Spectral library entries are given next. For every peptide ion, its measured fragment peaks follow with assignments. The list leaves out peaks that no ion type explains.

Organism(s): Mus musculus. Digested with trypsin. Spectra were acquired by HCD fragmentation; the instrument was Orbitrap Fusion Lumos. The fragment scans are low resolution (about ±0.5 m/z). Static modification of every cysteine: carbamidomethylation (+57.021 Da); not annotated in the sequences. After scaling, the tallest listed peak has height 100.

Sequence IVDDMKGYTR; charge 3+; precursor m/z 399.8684
496.22; 100 [y4]
493.48; 70 [y8^2]
136.09; 54 [Y immonium]
175.11; 49 [y1]
624.29; 45 [y5]
185.21; 45 [a2]
542.79; 40 [y9^2]
378.16; 32 [y6^2]
497.23; 27 [y4+i]
435.85; 26 [y7^2]
312.67; 22 [y5^2]
512.25; 16 [b9^2]
755.35; 15 [y6]
870.36; 12 [y7]
213.11; 12 [b2]
104.07; 11 [M immonium]
439.24; 9 [y3]
276.14; 8 [y2]
Confidence in the match: high

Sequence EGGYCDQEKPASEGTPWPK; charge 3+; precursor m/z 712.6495
865.51; 100 [y15^2]
244.13; 79 [y2]
136.11; 76 [Y immonium]
785.47; 61 [y14^2]
389.15; 55 [b4-18]
407.13; 47 [b4]
814.39; 47 [y7]
901.38; 46 [y8]
129.09; 42 [y1-18]
535.22; 38 [y10^2]
599.35; 33 [y11^2]
527.31; 32 [y4]
815.46; 31 [y7+i]
685.31; 30 [y6]
169.00; 29 [b2-18]
663.98; 28 [y12^2]
147.08; 22 [y1]
728.08; 22 [y13^2]
661.94; 19 [b12^2]
187.13; 19 [b2]
379.09; 18 [a4]
628.30; 16 [y5]
Confidence in the match: high

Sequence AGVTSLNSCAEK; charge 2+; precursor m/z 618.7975
908.41; 100 [y8]
708.24; 68 [y6]
821.36; 62 [y7]
1009.44; 45 [y9]
909.40; 39 [y8+i]
228.15; 31 [b3]
609.88; 30 [precursor-18^2]
822.31; 27 [y7+i]
329.20; 26 [b4]
709.27; 26 [y6+i]
129.14; 25 [b2]
594.19; 23 [y5]
1010.38; 21 [y9+i]
147.12; 16 [y1]
258.11; 15 [y2-18]
311.16; 14 [b4-18]
505.32; 14 [y9^2]
276.17; 13 [y2]
583.41; 12 [y11^2]
398.16; 11 [b5-18]
507.24; 10 [y4]
347.25; 10 [y3]
416.15; 9 [b5]
Confidence in the match: high

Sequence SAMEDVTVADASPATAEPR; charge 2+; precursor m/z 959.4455
741.26; 100 [y7]
899.41; 89 [y9]
272.14; 81 [y2]
828.35; 75 [y8]
742.33; 60 [y7+i]
900.39; 55 [y9+i]
534.11; 44 [b5]
716.23; 43 [b7-18]
829.32; 42 [y8+i]
1014.42; 40 [y10]
815.34; 33 [b8-18]
615.21; 28 [b6-18]
633.20; 26 [b6]
401.26; 25 [y3]
1015.45; 24 [y10+i]
472.33; 22 [y4]
516.15; 21 [b5-18]
1285.59; 21 [y13]
1286.61; 20 [y13+i]
573.38; 20 [y5]
290.18; 19 [b3]
535.06; 18 [b5+i]
605.31; 18 [a6]
734.26; 15 [b7]
Confidence in the match: high